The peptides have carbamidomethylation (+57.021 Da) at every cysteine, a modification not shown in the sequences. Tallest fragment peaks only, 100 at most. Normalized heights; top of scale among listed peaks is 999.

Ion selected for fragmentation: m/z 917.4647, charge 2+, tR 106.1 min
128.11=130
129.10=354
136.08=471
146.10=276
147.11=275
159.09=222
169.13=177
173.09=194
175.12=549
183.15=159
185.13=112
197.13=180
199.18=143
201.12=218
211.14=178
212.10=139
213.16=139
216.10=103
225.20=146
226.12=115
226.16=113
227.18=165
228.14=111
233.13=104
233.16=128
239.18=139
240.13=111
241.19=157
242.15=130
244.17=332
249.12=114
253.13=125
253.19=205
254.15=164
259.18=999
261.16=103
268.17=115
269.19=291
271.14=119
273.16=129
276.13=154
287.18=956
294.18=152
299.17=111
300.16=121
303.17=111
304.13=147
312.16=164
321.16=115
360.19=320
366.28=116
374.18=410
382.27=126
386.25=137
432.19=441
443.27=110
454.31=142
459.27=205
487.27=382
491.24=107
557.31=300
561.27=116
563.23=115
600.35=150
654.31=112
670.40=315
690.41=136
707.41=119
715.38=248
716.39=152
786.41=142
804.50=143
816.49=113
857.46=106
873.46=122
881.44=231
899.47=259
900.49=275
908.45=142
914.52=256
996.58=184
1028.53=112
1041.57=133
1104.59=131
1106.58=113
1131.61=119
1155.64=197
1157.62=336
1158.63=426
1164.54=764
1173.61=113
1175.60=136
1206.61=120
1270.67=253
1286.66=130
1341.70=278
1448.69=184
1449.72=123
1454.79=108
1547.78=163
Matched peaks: 147.11 = y1 +K, 294.18 = y2 +F, 881.44 = y7, 1164.54 = y10 +PAD, 1448.69 = y13 +GNL, 1547.78 = y14 +V, 287.18 = b2 +[Delta:H(2)C(2)]-LF, 386.25 = b3 +V, 443.27 = b4 +G, 557.31 = b5 +N, 670.40 = b6 +L, 129.10 = y1-H2O, 259.18 = a2, 908.45 = precursor-H2O 2+, 271.14 = internal-VGN, 300.16 = internal-ADI
Candidates, best first:
* [Delta:H(2)C(2)]-LFVGNLPADITEDEFK (90%)
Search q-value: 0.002
Protein match: Splicing factor, proline- and glutamine-rich (Sfpq, Q8VIJ6)
Precursor neutral mass: 1832.915 Da

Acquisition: Sample: Mus musculus. The digesting enzyme was trypsin. Fragmentation = HCD.